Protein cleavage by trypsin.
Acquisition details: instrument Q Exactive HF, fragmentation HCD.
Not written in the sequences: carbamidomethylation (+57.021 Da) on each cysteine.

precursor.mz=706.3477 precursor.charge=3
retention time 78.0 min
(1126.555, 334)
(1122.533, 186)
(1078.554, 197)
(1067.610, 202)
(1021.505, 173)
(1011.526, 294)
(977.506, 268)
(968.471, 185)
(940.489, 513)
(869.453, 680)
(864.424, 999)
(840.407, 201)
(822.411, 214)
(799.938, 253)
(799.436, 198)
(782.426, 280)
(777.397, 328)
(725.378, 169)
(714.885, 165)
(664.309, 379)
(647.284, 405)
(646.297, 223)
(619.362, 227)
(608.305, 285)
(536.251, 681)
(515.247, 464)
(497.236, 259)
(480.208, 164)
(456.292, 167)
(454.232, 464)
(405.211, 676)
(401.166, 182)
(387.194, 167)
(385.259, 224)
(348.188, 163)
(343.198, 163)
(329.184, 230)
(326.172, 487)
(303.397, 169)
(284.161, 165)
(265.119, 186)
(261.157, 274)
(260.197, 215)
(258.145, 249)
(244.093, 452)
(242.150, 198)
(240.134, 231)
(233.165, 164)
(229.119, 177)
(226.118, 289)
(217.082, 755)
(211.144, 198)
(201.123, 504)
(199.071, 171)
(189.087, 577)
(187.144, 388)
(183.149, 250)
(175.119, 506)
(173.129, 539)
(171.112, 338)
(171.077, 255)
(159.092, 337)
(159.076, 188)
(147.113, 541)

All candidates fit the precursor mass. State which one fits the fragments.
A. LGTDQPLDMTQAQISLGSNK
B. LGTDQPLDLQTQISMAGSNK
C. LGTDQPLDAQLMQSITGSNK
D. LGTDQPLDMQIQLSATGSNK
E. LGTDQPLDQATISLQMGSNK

Candidate E, LGTDQPLDQATISLQMGSNK.

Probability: 99%
Fragment assignments: 147.113 is y(1); 171.112 is b(2); 261.157 is y(2); 326.172 is internal PLD; 329.184 is internal SLQ; 348.188 is y(3); 387.194 is b(4); 405.211 is y(4); 454.232 is internal DQPL; 497.236 is b(5)-H2O; 515.247 is b(5); 536.251 is y(5); 646.297 is y(6)-H2O; 647.284 is y(6)-NH3; 664.309 is y(6); 725.378 is b(7); 777.397 is y(7); 822.411 is b(8)-H2O; 840.407 is b(8); 864.424 is y(8); 968.471 is b(9); 977.506 is y(9); 1021.505 is b(10)-H2O; 1078.554 is y(10); 1122.533 is b(11)-H2O